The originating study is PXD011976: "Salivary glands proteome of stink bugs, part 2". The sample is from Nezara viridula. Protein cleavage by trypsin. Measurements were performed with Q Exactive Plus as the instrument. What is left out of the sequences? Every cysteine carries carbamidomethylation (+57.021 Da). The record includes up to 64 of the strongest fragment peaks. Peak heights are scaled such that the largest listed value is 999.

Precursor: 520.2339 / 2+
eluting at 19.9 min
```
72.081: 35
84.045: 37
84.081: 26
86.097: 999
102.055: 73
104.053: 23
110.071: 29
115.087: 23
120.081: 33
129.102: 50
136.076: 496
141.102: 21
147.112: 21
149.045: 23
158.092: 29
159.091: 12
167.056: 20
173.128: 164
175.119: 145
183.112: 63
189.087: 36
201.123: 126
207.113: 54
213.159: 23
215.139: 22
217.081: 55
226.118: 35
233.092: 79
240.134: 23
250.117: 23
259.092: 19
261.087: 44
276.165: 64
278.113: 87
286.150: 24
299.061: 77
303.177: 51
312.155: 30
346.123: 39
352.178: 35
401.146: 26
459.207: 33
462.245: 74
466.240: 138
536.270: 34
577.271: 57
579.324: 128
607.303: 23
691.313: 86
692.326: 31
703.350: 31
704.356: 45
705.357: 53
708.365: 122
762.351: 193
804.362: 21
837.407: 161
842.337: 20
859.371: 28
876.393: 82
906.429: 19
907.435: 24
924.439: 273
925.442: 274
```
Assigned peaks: y1 = 175.12, y2 = 276.17, y3 = 462.25, y4 = 577.27, y5 = 691.31, y6 = 762.35, y7 = 876.39, b2 = 278.11, y1-17 = 158.09, y7-17 = 859.37, b2-17 = 261.09, a2 = 250.12, imm. Y = 136.08, imm. W = 159.09
Plausible peptides:
  YNANDWTR (confidence 99%)
PTMs: none
Share of listed intensity explained: 27%
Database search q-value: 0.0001
Measured neutral mass: 1038.453 Da
Order not fixed by the main ion series: none